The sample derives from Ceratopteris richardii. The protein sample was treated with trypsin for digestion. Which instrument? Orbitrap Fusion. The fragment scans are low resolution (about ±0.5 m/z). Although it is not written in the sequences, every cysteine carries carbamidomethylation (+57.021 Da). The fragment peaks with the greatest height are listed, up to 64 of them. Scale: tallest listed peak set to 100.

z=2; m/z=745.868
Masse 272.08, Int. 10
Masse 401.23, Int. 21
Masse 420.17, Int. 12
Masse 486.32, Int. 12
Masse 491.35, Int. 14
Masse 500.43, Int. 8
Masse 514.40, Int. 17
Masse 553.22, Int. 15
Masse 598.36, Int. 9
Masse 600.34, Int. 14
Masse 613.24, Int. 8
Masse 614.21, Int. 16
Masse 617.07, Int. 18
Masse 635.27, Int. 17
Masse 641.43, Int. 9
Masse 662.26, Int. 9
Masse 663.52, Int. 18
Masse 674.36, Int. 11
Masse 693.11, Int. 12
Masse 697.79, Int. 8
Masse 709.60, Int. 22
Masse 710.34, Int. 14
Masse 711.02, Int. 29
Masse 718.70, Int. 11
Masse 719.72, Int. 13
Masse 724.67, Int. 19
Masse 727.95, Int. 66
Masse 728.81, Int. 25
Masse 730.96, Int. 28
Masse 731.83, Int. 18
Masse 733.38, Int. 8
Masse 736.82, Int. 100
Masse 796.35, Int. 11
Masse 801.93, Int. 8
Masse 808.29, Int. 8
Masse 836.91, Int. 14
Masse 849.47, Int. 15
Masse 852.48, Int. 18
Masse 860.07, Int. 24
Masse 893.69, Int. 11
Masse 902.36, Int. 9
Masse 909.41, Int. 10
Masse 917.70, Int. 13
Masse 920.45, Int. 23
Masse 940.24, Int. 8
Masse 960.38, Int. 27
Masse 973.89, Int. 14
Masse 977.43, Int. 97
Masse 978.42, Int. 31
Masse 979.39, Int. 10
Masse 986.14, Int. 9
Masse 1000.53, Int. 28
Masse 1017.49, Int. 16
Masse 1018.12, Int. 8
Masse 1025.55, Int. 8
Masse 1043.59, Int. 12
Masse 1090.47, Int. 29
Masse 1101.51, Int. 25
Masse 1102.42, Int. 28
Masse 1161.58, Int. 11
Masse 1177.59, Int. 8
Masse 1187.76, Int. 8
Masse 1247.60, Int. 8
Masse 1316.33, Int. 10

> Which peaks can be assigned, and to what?
y4+ (420.17), y5+ +A (491.35), y8+ +NIM (849.47), y9+ +A (920.45), y10+ +G (977.43), y11+ +I (1090.47), y12+ +A (1161.58), b4+ (401.23), b5+ +I (514.40), b10+ (1000.53), b6-H2O+ (553.22), b9-NH3+ (852.48), a5+ (486.32), precursor-H2O++ (736.82), y10+ isotope (978.42)

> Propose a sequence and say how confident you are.
EAEAIGANIMASASR
Conf.: very strong

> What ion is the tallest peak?
The peak at m/z 736.82 is the ion precursor-H2O++, which here means the whole peptide after loss of water.

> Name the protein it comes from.
Alpha-MPP (KP509_14G086800, A0A8T2TBP3), residues 145 to 159.

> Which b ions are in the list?
b4, b5 and b10.